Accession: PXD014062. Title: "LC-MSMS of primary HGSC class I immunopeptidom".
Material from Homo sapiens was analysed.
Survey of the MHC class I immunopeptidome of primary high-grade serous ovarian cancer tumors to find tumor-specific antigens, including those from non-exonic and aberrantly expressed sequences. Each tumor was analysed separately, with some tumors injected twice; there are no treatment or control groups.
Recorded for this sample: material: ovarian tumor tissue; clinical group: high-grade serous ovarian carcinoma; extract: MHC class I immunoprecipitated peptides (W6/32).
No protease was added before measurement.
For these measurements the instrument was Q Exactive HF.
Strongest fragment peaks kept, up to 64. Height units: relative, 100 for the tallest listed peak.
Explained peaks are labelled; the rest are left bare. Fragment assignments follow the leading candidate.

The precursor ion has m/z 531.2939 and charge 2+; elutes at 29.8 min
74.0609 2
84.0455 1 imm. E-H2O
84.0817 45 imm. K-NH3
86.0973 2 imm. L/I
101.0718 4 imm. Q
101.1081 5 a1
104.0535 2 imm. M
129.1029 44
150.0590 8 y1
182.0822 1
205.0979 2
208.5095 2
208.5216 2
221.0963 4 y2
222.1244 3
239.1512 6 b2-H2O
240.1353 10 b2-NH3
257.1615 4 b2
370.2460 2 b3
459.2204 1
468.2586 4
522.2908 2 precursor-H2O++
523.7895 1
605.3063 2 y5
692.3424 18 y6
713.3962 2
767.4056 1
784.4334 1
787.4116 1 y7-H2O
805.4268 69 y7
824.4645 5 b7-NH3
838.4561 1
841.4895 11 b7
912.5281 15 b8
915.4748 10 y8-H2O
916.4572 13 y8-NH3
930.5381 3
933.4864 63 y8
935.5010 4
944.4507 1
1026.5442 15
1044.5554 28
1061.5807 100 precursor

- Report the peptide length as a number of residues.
  9 residues long.

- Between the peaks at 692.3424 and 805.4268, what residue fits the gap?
  Spacing 113.0844 -> leucine or isoleucine (L/I), residue mass 113.0841.

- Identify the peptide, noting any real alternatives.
  KQISRVEAM [0.99]

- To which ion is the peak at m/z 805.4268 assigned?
  The ion y7 gives the peak at m/z 805.4268; it corresponds to the last 7 residues (ISRVEAM), charge 1+.

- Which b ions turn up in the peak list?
  b2, b3, b7 and b8.

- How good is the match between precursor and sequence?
  From the calculated m/z, 531.2922, an error of +3.1 ppm follows.

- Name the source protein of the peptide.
  Tudor-interacting repair regulator protein (NUDT16L1, Q9BRJ7), residues 10 to 18.